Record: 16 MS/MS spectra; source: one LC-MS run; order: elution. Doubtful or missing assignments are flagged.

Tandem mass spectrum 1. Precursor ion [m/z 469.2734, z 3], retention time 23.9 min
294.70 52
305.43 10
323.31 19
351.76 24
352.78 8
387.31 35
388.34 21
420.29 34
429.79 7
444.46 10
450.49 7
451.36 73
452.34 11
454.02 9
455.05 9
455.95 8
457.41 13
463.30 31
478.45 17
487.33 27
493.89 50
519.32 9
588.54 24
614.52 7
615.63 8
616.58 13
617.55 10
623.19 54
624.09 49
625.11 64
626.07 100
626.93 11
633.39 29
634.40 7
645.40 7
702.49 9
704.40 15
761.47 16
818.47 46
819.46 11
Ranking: {"[TMTpro]-N[Deamidated]VNAGGHK[TMTpro]": "98%"}
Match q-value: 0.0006; Measured neutral mass: 1404.798 Da
Peak assignments:
| m/z | ion |
|---|---|
| 451.36 | y1 |
| 588.54 | y2 |
| 294.70 | y2^2+ |
| 645.40 | y3 |
| 323.31 | y3^2+ |
| 702.49 | y4 |
| 351.76 | y4^2+ |
| 387.31 | y5^2+ |
| 444.46 | y6^2+ |
| 493.89 | y7^2+ |
| 420.29 | b1 |
| 519.32 | b2 |
| 633.39 | b3 |
| 704.40 | b4 |
| 761.47 | b5 |
| 818.47 | b6 |
| 478.45 | b7^2+ |
| 463.30 | parent-18^3+ |
| 452.34 | y1 M+1 |
| 634.40 | b3 M+1 |
| 819.46 | b6 M+1 |

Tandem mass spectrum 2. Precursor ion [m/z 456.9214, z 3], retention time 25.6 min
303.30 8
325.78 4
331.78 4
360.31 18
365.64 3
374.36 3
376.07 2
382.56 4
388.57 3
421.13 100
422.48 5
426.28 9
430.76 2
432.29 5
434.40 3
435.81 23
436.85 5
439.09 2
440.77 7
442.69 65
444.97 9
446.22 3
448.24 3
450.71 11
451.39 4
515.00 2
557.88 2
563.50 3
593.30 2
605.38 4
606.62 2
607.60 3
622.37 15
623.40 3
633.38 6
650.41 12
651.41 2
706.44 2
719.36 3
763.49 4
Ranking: {"[TMTpro]-R[Deamidated]MGPPVGGHR": "85%", "anything else": "15%"}
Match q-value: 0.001; Measured neutral mass: 1367.742 Da
Peak assignments:
| m/z | ion |
|---|---|
| 426.28 | y4 |
| 360.31 | y7^2+ |
| 593.30 | b2 |
| 650.41 | b3 |
| 633.38 | b3-17 |
| 434.40 | a1 |
| 303.30 | y9^3+ or y6-17^2+ |
| 622.37 | y6 or a3 |
| 651.41 | b3 M+1 |

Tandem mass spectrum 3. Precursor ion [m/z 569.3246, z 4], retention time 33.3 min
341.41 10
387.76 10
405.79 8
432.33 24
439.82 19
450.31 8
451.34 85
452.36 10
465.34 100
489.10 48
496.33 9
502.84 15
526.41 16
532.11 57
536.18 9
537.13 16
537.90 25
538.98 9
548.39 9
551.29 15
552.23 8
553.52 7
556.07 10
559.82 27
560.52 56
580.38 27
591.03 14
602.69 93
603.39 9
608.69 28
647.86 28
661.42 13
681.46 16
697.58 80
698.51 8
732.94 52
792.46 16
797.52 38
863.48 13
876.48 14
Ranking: {"[TMTpro]-QGEK[TMTpro]ENVAETEK[TMTpro]": "99%"}
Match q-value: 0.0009; Measured neutral mass: 2273.269 Da
Peak assignments:
| m/z | ion |
|---|---|
| 451.34 | y1 |
| 580.38 | y2 |
| 681.46 | y3 |
| 341.41 | y3^2+ |
| 405.79 | y4^2+ |
| 526.41 | b4^2+ |
| 591.03 | b5^2+ |
| 647.86 | b6^2+ |
| 697.58 | b7^2+ |
| 732.94 | b8^2+ |
| 797.52 | b9^2+ |
| 792.46 | y4-18 |
| 863.48 | y5-18 |
| 452.36 | y1 M+1 |

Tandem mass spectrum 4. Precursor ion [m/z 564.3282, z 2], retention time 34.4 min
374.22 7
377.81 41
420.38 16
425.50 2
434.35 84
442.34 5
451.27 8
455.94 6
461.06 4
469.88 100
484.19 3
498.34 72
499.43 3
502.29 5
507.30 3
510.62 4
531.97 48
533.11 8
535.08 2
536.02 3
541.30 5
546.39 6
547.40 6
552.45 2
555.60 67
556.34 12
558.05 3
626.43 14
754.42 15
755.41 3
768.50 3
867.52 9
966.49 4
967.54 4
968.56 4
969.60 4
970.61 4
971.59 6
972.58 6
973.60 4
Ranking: {"[TMTpro]-HIAQLAGN": "99%"}
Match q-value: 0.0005; Measured neutral mass: 1126.642 Da
Peak assignments:
| m/z | ion |
|---|---|
| 374.22 | y4 |
| 502.29 | y5 |
| 442.34 | b1 |
| 626.43 | b3 |
| 754.42 | b4 |
| 377.81 | b4^2+ |
| 867.52 | b5 |
| 434.35 | b5^2+ |
| 469.88 | b6^2+ |
| 498.34 | b7^2+ |
| 555.60 | parent-18^2+ |
| 755.41 | b4 M+1 |

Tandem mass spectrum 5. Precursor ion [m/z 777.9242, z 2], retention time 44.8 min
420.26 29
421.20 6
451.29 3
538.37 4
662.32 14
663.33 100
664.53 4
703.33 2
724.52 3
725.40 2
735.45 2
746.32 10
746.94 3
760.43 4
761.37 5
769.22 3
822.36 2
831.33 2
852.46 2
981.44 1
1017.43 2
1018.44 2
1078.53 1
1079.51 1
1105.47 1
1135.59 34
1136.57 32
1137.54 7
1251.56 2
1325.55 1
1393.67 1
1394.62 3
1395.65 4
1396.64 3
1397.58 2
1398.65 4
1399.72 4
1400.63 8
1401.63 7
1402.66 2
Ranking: {"[TMTpro]-N[Deamidated]GPEQWSK[TMTpro]": "99%"}
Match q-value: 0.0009; Measured neutral mass: 1553.834 Da
Peak assignments:
| m/z | ion |
|---|---|
| 451.29 | y1 |
| 538.37 | y2 |
| 724.52 | y3 |
| 1135.59 | y7 |
| 420.26 | b1 |
| 703.33 | b4 |
| 421.20 | b1 M+1 |
| 725.40 | y3 M+1 |

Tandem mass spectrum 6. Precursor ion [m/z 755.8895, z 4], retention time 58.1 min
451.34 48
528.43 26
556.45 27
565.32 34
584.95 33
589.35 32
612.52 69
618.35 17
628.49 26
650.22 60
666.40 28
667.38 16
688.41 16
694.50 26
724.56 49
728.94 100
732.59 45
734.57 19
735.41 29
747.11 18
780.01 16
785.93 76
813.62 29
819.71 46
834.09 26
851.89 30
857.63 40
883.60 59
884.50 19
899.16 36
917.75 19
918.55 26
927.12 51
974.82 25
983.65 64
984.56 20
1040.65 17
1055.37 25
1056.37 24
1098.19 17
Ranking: {"[TMTpro]-EVHYHGEPISVNVSINN[Deamidated]C[Carbamidomethyl]TNK[TMTpro]": "50%", "[TMTpro]-EVHYHGEPISVNVSIN[Deamidated]NC[Carbamidomethyl]TNK[TMTpro]": "40%", "[TMTpro]-EVHYHGEPISVNVSINNC[Carbamidomethyl]TN[Deamidated]K[TMTpro]": "5%"}
Measured neutral mass: 3019.529 Da
Peak assignments for the first candidate:
| m/z | ion |
|---|---|
| 451.34 | y1 |
| 565.32 | y2 |
| 666.40 | y3 |
| 1055.37 | y6 |
| 528.43 | y6^2+ |
| 584.95 | y7^2+ |
| 628.49 | y8^2+ |
| 834.09 | b12^2+ |
| 556.45 | b12^3+ |
| 883.60 | b13^2+ |
| 589.35 | b13^3+ |
| 927.12 | b14^2+ |
| 983.65 | b15^2+ |
| 1040.65 | b16^2+ |
| 1098.19 | b17^2+ |
| 732.59 | b17^3+ |
| 785.93 | b18^3+ |
| 819.71 | b19^3+ |
| 857.63 | b20^3+ |

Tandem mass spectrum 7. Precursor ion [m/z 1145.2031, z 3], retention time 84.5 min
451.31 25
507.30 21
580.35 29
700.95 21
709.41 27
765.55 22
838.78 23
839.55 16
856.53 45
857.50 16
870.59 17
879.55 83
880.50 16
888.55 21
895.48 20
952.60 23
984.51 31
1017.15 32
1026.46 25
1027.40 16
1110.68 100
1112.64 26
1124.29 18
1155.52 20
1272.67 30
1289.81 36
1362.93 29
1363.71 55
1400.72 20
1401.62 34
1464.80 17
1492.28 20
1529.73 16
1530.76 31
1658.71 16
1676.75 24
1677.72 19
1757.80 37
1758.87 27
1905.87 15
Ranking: {"[TMTpro]-TTPQYMEN[Deamidated]MEQVFEQC[Carbamidomethyl]QQFEEK[TMTpro]": "98%"}
Measured neutral mass: 3432.587 Da
Peak assignments:
| m/z | ion |
|---|---|
| 451.31 | y1 |
| 580.35 | y2 |
| 709.41 | y3 |
| 856.53 | y4 |
| 984.51 | y5 |
| 1112.64 | y6 |
| 1272.67 | y7 |
| 1400.72 | y8 |
| 700.95 | y8^2+ |
| 1529.73 | y9 |
| 765.55 | y9^2+ |
| 1676.75 | y10 |
| 838.78 | y10^2+ |
| 888.55 | y11^2+ |
| 952.60 | y12^2+ |
| 1017.15 | y13^2+ |
| 507.30 | b2 |
| 895.48 | b5 |
| 1026.46 | b6 |
| 1155.52 | b7 |
| 1401.62 | b9 |
| 1530.76 | b10 |
| 1658.71 | b11 |
| 1757.80 | b12 |
| 879.55 | b12^2+ |
| 1289.81 | b18^2+ |
| 1362.93 | b19^2+ |
| 1492.28 | b21^2+ |
| 870.59 | b12-18^2+ |
| 857.50 | y4 M+1 |
| 1027.40 | b6 M+1 |
| 1677.72 | y10 M+1 |
| 1758.87 | b12 M+1 |

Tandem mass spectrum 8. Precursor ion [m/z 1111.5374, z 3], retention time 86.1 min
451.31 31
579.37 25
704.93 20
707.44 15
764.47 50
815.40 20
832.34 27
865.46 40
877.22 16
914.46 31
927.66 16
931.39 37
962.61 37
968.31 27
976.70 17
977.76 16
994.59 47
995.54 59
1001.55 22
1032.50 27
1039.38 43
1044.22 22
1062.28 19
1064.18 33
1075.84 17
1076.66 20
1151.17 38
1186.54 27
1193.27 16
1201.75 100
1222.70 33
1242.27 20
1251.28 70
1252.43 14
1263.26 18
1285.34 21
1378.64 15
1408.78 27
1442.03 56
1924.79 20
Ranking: {"FLDDNNIVTSSGDTTC[Carbamidomethyl]ALWDIETGQQK[TMTpro]": "99%"}
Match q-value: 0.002; Measured neutral mass: 3331.590 Da
Peak assignments:
| m/z | ion |
|---|---|
| 451.31 | y1 |
| 579.37 | y2 |
| 707.44 | y3 |
| 764.47 | y4 |
| 865.46 | y5 |
| 994.59 | y6 |
| 1222.70 | y8 |
| 1408.78 | y9 |
| 704.93 | y9^2+ |
| 877.22 | y12^2+ |
| 927.66 | y13^2+ |
| 1064.18 | y16^2+ |
| 1151.17 | y18^2+ |
| 1201.75 | y19^2+ |
| 1251.28 | y20^2+ |
| 832.34 | b7 |
| 931.39 | b8 |
| 1032.50 | b9 |
| 1378.64 | b13 |
| 1924.79 | b18 |
| 1285.34 | b23^2+ |
| 1442.03 | b26^2+ |
| 1242.27 | y20-18^2+ |
| 815.40 | b7-17 |
| 914.46 | b8-17 |

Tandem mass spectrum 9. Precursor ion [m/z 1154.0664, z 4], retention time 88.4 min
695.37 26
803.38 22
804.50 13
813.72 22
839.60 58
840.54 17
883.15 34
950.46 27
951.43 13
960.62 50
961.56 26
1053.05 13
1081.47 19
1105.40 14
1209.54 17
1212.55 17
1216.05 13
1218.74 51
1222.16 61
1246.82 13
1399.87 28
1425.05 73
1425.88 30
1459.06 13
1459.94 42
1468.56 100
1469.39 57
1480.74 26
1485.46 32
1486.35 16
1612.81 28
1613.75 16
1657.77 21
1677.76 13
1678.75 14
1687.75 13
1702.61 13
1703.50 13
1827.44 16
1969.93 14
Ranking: {"[TMTpro]-ILAETQ[Deamidated]PELGTWGDGK[TMTpro]GEDELSPEEIQMFEQENQR": "25%", "[TMTpro]-ILAETQPELGTWGDGK[TMTpro]GEDELSPEEIQ[Deamidated]MFEQENQR": "10%", "[TMTpro]-ILAETQPELGTWGDGK[TMTpro]GEDELSPEEIQMFEQEN[Deamidated]QR": "5%", "anything else": "60%"}
Measured neutral mass: 4612.236 Da
Peak assignments for the first candidate:
| m/z | ion |
|---|---|
| 803.38 | y6 |
| 950.46 | y7 |
| 1081.47 | y8 |
| 1209.54 | y9 |
| 1677.76 | y13 |
| 839.60 | y13^2+ |
| 883.15 | y14^2+ |
| 1485.46 | y23^2+ |
| 1105.40 | y26^3+ |
| 1218.74 | y29^3+ |
| 1246.82 | b18^2+ |
| 1425.05 | b21^2+ |
| 1468.56 | b22^2+ |
| 1459.94 | b22-18^2+ |
| 804.50 | y6 M+1 |
| 951.43 | y7 M+1 |
| 1678.75 | y13 M+1 |

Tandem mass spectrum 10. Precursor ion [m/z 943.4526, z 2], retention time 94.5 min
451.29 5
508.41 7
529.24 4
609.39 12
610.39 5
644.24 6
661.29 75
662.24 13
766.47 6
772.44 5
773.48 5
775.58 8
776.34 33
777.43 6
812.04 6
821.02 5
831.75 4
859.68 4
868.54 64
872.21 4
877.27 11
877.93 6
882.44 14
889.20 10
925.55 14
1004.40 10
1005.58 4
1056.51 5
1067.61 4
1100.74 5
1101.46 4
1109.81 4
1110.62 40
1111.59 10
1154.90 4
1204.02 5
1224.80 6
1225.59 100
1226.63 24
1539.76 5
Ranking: {"[TMTpro]-FMADIDLDPGC[Carbamidomethyl]TLN": "90%"}
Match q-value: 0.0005; Measured neutral mass: 1884.891 Da
Peak assignments:
| m/z | ion |
|---|---|
| 661.29 | y6 |
| 776.34 | y7 |
| 889.20 | y8 |
| 1004.40 | y9 |
| 882.44 | b5 |
| 1110.62 | b7 |
| 1225.59 | b8 |
| 1539.76 | b11 |
| 644.24 | y6-17 |
| 662.24 | y6 M+1 |
| 777.43 | y7 M+1 |
| 1005.58 | y9 M+1 |
| 1111.59 | b7 M+1 |
| 1226.63 | b8 M+1 |

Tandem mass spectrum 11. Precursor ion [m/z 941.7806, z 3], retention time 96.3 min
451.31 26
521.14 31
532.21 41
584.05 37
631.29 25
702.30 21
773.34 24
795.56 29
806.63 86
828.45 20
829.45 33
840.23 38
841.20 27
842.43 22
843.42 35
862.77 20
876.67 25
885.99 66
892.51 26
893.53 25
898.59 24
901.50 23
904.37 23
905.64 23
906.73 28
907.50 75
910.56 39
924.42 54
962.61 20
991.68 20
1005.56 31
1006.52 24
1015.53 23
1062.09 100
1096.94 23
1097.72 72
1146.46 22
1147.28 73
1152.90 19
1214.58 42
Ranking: {"[TMTpro]-ISGNIDTPEGGFDAMLQAAVC[Carbamidomethyl]ESH": "90%"}
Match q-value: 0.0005; Measured neutral mass: 2822.320 Da
Peak assignments:
| m/z | ion |
|---|---|
| 532.21 | y4 |
| 631.29 | y5 |
| 702.30 | y6 |
| 773.34 | y7 |
| 901.50 | y8 |
| 451.31 | y8^2+ |
| 904.37 | b6 |
| 1005.56 | b7 |
| 840.23 | b14^2+ |
| 905.64 | b15^2+ |
| 1096.94 | b19^2+ |
| 1146.46 | b20^2+ |
| 795.56 | b13-18^2+ |
| 1006.52 | b7 M+1 |

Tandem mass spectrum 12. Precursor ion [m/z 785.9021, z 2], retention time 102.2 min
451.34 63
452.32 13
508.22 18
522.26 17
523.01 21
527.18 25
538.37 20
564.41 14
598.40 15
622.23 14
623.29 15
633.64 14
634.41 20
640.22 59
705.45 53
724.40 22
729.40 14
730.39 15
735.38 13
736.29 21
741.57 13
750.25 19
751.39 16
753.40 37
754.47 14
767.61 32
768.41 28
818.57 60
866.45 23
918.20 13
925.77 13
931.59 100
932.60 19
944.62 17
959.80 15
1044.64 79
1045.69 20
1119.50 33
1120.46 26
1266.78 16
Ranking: {"[TMTpro]-TDLALILC[Trioxidation]AGDN": "90%"}
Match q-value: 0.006; Measured neutral mass: 1569.790 Da
Peak assignments:
| m/z | ion |
|---|---|
| 527.18 | y5 |
| 640.22 | y6 |
| 753.40 | y7 |
| 866.45 | y8 |
| 634.41 | b3 |
| 705.45 | b4 |
| 818.57 | b5 |
| 931.59 | b6 |
| 1044.64 | b7 |
| 1266.78 | b9 |
| 622.23 | y6-18 |
| 735.38 | y7-18 |
| 736.29 | y7-17 |
| 754.47 | y7 M+1 |
| 932.60 | b6 M+1 |
| 1045.69 | b7 M+1 |

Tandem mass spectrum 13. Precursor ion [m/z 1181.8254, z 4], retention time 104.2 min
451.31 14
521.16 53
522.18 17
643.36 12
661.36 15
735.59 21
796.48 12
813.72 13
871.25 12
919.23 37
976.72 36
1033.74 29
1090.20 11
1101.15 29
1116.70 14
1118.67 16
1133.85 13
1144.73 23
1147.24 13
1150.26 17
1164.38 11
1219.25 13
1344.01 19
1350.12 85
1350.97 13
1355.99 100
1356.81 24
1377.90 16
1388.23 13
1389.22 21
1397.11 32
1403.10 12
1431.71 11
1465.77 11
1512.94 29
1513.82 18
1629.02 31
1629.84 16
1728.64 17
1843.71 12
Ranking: {"NFATGAVPIAWQEEIIETGLFEELNDPNRPTGC[Carbamidomethyl]EEGNSSK[TMTpro]": "90%"}
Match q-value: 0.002; Measured neutral mass: 4723.272 Da
Peak assignments:
| m/z | ion |
|---|---|
| 451.31 | y1 |
| 796.48 | y5 |
| 735.59 | y11^2+ |
| 813.72 | y12^2+ |
| 976.72 | y15^2+ |
| 1033.74 | y16^2+ |
| 1090.20 | y17^2+ |
| 1219.25 | y19^2+ |
| 1377.90 | y22^2+ |
| 661.36 | b7 |
| 1144.73 | b21^2+ |
| 643.36 | b7-18 |
| 871.25 | b9 or b16^2+ |
| 919.23 | y14^2+ or y22^3+ |

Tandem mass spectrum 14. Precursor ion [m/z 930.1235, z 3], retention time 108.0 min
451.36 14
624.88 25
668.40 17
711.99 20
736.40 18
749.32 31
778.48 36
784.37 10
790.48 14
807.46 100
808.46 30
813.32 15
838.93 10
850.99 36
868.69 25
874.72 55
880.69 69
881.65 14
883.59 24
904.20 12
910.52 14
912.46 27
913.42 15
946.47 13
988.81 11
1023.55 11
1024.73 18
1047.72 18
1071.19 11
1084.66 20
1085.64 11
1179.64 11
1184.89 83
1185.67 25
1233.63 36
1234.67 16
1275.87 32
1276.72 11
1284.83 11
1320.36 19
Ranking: {"[TMTpro]-QDSTAPSSTSSSDPILDFNISLAM": "90%"}
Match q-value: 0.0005; Measured neutral mass: 2787.349 Da
Peak assignments:
| m/z | ion |
|---|---|
| 910.52 | y8 |
| 1023.55 | y9 |
| 1233.63 | y11 |
| 736.40 | b4 |
| 807.46 | b5 |
| 1179.64 | b9 |
| 778.48 | b13^2+ |
| 883.59 | b15^2+ |
| 1071.19 | b18^2+ |
| 1184.89 | b20^2+ |
| 1284.83 | b22^2+ |
| 1320.36 | b23^2+ |
| 790.48 | b5-17 |
| 711.99 | b12-18^2+ |
| 874.72 | b15-18^2+ |
| 1275.87 | b22-18^2+ |
| 808.46 | b5 M+1 |
| 1234.67 | y11 M+1 |

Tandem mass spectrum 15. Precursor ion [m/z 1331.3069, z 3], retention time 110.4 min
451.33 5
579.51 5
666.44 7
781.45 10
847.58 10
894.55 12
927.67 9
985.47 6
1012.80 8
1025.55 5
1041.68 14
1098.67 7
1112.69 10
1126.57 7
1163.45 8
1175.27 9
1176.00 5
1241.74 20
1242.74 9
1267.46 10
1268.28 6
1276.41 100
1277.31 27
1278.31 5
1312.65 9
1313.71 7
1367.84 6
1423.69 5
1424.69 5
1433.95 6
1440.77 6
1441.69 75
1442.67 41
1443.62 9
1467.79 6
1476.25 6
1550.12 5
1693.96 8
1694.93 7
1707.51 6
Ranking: {"[TMTpro]-GFTDADNTWEPEENLDC[Carbamidomethyl]PELIEAFLN[Deamidated]SQK[TMTpro]": "98%"}
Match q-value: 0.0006; Measured neutral mass: 3990.899 Da
Peak assignments:
| m/z | ion |
|---|---|
| 451.33 | y1 |
| 579.51 | y2 |
| 666.44 | y3 |
| 781.45 | y4 |
| 894.55 | y5 |
| 1112.69 | y7 |
| 1241.74 | y8 |
| 1467.79 | y10 |
| 1693.96 | y12 |
| 847.58 | y12^2+ |
| 927.67 | y13^2+ |
| 1163.45 | y17^2+ |
| 1276.41 | y19^2+ |
| 1433.95 | y21^2+ |
| 1025.55 | b7 |
| 1126.57 | b8 |
| 1312.65 | b9 |
| 1441.69 | b10 |
| 1012.80 | b15^2+ |
| 1440.77 | b22^2+ |
| 1476.25 | b23^2+ |
| 1707.51 | b27^2+ |
| 1423.69 | b10-18 |
| 1041.68 | y6 or y15^2+ |
| 1267.46 | y19-18^2+ or y19-17^2+ |
| 1242.74 | y8 M+1 |
| 1313.71 | b9 M+1 |
| 1442.67 | b10 M+1 |
| 1694.93 | y12 M+1 |

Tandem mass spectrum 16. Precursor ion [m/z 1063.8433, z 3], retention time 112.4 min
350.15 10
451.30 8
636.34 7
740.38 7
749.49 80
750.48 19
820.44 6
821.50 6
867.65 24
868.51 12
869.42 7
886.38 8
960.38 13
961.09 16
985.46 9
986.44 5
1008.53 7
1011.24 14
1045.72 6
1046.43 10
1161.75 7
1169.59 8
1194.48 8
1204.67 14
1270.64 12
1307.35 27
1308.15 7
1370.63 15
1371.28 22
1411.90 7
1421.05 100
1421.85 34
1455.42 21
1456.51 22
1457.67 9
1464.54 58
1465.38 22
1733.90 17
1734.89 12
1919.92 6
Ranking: {"[TMTpro]-MEAIPC[Carbamidomethyl]VVGDEEVWTSDVQYQVSPF": "90%"}
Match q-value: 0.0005; Measured neutral mass: 3188.508 Da
Peak assignments:
| m/z | ion |
|---|---|
| 350.15 | y3 |
| 740.38 | y6 |
| 1169.59 | y10 |
| 1270.64 | y11 |
| 636.34 | b3 |
| 749.49 | b4 |
| 1204.67 | b8 |
| 1733.90 | b13 |
| 867.65 | b13^2+ |
| 1919.92 | b14 |
| 960.38 | b14^2+ |
| 1011.24 | b15^2+ |
| 1161.75 | b18^2+ |
| 1307.35 | b20^2+ |
| 1371.28 | b21^2+ |
| 1421.05 | b22^2+ |
| 1464.54 | b23^2+ |
| 1045.72 | b16-18^2+ |
| 1411.90 | b22-18^2+ |
| 1455.42 | b23-18^2+ |
| 750.48 | b4 M+1 |
| 1734.89 | b13 M+1 |

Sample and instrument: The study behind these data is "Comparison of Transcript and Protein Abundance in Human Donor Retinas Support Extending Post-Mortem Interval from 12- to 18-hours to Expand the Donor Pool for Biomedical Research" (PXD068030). Organism: Homo sapiens. Experimental condition: material: retina (macular punch inferior to fovea); mixed in multiplex: post-mortem interval 12 h and 18 h, 7 donors; fraction: high pH fraction 22% acetonitrile. Cleavage enzyme: trypsin. The mass spectrometer used was Orbitrap Eclipse, with CID as the fragmentation method. Fragments were measured at unit resolution, so match them within 0.5 m/z.